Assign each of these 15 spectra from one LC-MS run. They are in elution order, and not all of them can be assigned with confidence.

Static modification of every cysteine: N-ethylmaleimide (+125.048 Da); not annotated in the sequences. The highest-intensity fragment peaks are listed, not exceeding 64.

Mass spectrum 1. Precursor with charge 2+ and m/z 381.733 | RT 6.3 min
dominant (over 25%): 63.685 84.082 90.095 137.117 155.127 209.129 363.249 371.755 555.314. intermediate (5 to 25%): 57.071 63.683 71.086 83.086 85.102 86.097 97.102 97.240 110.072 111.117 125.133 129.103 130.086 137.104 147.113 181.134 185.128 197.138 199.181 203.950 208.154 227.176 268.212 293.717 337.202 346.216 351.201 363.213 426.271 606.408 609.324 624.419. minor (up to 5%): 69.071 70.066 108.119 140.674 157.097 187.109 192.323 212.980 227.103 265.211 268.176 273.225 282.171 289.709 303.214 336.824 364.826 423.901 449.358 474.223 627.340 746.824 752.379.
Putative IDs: not identified

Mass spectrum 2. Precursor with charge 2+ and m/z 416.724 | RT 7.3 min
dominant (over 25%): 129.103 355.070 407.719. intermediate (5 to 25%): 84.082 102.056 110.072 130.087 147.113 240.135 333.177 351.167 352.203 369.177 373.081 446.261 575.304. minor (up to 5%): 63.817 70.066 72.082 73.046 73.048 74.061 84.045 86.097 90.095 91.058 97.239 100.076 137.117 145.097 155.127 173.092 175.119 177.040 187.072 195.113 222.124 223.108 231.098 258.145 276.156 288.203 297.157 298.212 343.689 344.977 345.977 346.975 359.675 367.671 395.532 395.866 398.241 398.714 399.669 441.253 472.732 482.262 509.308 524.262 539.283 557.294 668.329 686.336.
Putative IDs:
1. EKELGEK (90%)
Marked peaks: Imm-E-H2O 84.045, Imm-K-NH3 84.082, Imm-L/I 86.097, a1+ 102.056, y1-H2O+ 129.103, y1-NH3+ 130.087, y1+ 147.113, GE internal 187.072, b2-H2O+ 240.135, b2+ 258.145, y2+ 276.156, y3+ 333.177, y6-NH3++ 343.689, y6++ 352.203, b3-H2O+ 369.177, p-H2O++ 407.719, y4+ 446.261, b4-H2O+ 482.262, b5-H2O+ 539.283, b5+ 557.294, y5+ 575.304, b6-H2O+ 668.329, b6+ 686.336

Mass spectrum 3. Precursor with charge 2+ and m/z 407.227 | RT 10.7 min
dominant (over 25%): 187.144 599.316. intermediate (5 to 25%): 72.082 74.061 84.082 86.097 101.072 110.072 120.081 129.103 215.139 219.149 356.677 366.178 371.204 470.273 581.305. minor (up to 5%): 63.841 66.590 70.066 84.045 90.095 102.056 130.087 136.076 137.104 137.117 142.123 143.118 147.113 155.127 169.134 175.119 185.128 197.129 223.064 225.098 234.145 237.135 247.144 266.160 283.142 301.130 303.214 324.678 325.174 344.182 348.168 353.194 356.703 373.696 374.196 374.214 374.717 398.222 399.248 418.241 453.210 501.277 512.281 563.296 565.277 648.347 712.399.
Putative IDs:
1. TIEVHSK (95%)
Marked peaks: Imm-V 72.082, a1+ 74.061, Imm-E-H2O 84.045, Imm-K-NH3 84.082, Imm-L/I 86.097, Imm-E 102.056, Imm-H 110.072, y1-H2O+ 129.103, y1-NH3+ 130.087, y1+ 147.113, a2+ 187.144, b2-H2O+ 197.129, b2+ 215.139, HS internal 225.098, y2+ 234.145, VH internal 237.135, b3+ 344.182, EVH-H2O internal 348.168, y3-H2O+ 353.194, y6++ 356.703, EVH internal 366.178, y3+ 371.204, p-H2O++ 398.222, EVHS internal 453.210, y4+ 470.273, y5-H2O+ 581.305, y5+ 599.316, y6+ 712.399

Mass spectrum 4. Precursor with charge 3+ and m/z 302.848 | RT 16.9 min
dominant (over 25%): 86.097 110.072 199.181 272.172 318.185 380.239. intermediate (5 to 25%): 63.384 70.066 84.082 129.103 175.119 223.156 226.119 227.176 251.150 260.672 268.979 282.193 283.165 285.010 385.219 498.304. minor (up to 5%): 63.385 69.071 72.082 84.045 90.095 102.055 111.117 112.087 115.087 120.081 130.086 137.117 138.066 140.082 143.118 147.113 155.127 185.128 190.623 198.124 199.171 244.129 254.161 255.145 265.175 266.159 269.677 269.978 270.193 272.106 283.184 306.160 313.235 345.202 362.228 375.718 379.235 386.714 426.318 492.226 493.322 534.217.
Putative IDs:
1. HILRDPR (25%)
Marked peaks: Imm-P 70.066, Imm-L/I 86.097, Imm-H 110.072, Imm-R-NH3 112.087, y1+ 175.119, IL-CO internal 199.181, a2+ 223.156, IL internal 227.176, b2+ 251.150, y2-H2O+ 254.161, y2-NH3+ 255.145, b4++ 260.672, LR internal 270.193, y2+ 272.172, b5++ 318.185, LRD internal 385.219, ILRD internal 498.304

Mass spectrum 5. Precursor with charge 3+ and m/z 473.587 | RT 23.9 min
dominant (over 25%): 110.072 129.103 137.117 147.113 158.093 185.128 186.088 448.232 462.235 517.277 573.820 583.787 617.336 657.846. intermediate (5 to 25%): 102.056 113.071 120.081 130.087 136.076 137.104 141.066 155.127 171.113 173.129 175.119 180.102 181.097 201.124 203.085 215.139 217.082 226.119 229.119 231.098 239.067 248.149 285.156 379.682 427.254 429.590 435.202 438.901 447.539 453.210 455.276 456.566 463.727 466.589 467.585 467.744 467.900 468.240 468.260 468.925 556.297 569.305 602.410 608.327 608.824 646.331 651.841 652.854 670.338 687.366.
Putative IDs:
1. NASLVREEMNKK (98%)
Marked peaks: Imm-E 102.056, y1-H2O+ 129.103, y1-NH3+ 130.087, y1+ 147.113, a2+ 158.093, b2+ 186.088, p-H2O+++ 467.585, y7++ 467.744, y8++ 517.277, y9++ 573.820, y10-H2O++ 608.327, y10-NH3++ 608.824, y10++ 617.336, y11++ 652.854

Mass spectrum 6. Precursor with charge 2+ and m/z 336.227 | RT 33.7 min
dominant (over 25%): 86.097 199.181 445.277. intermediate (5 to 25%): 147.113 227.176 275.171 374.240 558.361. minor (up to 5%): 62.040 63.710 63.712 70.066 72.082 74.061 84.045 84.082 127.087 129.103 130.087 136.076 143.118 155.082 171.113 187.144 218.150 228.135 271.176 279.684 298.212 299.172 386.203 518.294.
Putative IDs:
1. LLAVGAK (90%)
Marked peaks: Imm-V 72.082, Imm-K-NH3 84.082, Imm-L/I 86.097, y1-H2O+ 129.103, y1-NH3+ 130.087, AV-CO internal 143.118, y1+ 147.113, AV internal 171.113, a2+ 199.181, y2+ 218.150, b2+ 227.176, AVG internal 228.135, y3+ 275.171, y6++ 279.684, b3+ 298.212, AVGA internal 299.172, y4+ 374.240, y5+ 445.277, y6+ 558.361

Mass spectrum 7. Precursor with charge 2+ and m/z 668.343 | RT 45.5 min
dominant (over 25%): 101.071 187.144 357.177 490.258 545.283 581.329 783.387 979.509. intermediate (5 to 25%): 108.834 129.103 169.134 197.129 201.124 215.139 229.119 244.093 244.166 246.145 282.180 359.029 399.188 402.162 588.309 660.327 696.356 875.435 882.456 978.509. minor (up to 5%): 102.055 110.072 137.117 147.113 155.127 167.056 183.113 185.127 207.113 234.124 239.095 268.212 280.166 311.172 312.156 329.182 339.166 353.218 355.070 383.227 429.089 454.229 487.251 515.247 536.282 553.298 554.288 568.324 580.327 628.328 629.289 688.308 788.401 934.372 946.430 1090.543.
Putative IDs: unidentified

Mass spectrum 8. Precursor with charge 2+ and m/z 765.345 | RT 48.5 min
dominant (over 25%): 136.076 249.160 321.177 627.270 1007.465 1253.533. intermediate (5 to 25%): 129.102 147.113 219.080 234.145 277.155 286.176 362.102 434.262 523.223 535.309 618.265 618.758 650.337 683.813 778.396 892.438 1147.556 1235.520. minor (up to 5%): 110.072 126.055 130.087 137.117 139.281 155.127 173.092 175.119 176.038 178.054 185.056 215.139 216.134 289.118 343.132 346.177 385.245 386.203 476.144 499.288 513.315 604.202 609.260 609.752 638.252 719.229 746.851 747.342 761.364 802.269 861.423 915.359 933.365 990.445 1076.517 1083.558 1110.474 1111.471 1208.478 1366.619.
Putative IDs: no reliable match

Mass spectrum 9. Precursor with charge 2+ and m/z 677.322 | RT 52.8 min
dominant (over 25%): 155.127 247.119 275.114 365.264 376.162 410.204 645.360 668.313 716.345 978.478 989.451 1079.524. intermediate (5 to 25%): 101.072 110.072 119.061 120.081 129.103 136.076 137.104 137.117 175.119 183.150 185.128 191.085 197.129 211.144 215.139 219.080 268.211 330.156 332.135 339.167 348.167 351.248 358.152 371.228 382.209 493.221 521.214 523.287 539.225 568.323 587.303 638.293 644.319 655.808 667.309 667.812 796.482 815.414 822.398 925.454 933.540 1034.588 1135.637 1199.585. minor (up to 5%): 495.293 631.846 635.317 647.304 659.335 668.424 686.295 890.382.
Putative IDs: no confident match

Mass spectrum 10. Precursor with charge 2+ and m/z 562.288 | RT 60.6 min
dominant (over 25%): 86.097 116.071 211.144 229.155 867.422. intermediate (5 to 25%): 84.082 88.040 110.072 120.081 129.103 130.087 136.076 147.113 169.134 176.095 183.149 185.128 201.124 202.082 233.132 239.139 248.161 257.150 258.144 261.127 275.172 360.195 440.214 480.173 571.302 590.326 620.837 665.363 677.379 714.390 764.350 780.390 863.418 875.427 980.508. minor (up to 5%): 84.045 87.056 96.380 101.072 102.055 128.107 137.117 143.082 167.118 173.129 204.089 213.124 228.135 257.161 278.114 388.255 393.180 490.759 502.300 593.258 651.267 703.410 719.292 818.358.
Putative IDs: no confident match

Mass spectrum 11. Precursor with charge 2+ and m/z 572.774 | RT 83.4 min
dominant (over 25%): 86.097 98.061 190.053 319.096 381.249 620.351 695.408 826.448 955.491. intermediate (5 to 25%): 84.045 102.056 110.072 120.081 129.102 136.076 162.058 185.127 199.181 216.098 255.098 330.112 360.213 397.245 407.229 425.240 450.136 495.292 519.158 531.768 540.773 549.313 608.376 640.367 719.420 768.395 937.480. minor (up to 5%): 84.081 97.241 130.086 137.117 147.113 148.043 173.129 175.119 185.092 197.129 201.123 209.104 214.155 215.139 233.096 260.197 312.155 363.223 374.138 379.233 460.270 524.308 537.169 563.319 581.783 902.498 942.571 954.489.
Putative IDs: unidentified

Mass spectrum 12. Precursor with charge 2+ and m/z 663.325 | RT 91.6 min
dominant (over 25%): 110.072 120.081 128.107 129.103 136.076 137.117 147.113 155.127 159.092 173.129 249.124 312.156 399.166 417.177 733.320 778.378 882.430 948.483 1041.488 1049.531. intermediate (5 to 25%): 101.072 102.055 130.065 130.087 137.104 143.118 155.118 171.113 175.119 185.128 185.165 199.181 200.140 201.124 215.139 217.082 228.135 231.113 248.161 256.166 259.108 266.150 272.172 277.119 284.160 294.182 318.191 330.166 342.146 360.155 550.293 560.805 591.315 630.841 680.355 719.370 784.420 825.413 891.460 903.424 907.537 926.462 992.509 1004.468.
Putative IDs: none found

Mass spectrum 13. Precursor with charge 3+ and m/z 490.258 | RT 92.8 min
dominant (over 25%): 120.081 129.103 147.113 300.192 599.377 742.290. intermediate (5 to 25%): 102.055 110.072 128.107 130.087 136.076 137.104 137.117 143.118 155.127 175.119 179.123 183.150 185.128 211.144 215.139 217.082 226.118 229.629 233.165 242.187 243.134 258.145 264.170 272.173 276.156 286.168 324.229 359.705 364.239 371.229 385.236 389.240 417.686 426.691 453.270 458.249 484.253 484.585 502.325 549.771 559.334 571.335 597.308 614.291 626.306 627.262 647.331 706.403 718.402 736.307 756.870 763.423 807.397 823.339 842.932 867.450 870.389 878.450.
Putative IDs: unknown

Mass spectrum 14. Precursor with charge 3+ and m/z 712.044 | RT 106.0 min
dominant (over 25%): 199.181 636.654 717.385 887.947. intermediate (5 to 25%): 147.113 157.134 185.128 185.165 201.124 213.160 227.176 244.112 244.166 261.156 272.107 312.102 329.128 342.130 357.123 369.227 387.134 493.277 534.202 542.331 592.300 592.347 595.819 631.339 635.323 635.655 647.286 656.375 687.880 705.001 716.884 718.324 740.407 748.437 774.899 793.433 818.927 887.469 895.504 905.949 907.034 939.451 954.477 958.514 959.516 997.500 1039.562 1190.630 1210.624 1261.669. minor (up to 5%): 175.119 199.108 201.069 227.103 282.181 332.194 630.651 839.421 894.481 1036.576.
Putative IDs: no peptide assigned

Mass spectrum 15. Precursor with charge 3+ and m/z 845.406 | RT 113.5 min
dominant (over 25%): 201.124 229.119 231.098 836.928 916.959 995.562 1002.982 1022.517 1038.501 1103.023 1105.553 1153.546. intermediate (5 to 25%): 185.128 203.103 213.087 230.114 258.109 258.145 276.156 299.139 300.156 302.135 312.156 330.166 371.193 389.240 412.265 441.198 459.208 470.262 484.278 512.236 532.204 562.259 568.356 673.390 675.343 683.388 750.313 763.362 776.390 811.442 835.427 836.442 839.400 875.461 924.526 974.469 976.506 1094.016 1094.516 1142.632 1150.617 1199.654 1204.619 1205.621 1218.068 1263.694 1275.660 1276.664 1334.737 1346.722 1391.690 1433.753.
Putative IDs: no reliable match

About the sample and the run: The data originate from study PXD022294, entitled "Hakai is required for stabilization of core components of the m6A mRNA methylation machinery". Species sampled: Drosophila melanogaster. Recorded for this sample: strain: S2R+; material: cells; silac mix: Hakai knockdown (heavy) vs lacZ control knockdown (light), forward. The proteins were cleaved with trypsin. Instrument and fragmentation method: Q Exactive Plus, HCD.